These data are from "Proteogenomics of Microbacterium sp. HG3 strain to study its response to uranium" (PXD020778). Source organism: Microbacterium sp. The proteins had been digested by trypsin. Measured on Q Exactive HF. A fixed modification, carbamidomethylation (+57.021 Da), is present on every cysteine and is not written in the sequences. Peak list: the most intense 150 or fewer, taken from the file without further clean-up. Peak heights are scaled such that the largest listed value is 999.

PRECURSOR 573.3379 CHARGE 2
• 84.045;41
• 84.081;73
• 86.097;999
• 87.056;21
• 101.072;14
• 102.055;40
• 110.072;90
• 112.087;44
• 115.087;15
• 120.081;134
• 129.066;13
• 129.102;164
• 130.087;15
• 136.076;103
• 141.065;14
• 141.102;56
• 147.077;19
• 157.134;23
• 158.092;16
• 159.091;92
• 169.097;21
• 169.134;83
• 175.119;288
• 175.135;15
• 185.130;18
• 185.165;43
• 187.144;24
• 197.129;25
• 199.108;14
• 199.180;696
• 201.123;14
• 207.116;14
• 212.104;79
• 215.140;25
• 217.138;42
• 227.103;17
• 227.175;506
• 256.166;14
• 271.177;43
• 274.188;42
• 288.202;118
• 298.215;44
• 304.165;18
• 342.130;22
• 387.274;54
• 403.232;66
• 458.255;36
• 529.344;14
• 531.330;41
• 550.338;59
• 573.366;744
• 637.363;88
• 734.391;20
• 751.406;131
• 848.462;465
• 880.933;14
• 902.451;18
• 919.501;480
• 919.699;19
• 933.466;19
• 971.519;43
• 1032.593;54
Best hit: IIAPNSYIVR [0.99]
Mods: none | Calculated mass: 1144.6604 Da | Precursor error: +0.7 ppm | Bond coverage: 9 of 9 | Measured neutral mass: 1144.661 Da
Ions assigned: 86.097 -> immonium L/I; 87.056 -> immonium N; 112.087 -> immonium R-NH3; 136.076 -> immonium Y; 141.102 -> internal AP-CO; 157.134 -> internal IA-CO; 158.092 -> y1-NH3; 169.097 -> internal AP; 175.119 -> y1; 185.130 -> internal IA; 199.180 -> a2; 212.104 -> internal PN; 227.175 -> b2; 274.188 -> y2; 298.215 -> b3; 387.274 -> y3; 550.338 -> y4; 637.363 -> y5; 734.391 -> y6-NH3; 751.406 -> y6; 848.462 -> y7; 919.501 -> y8; 1032.593 -> y9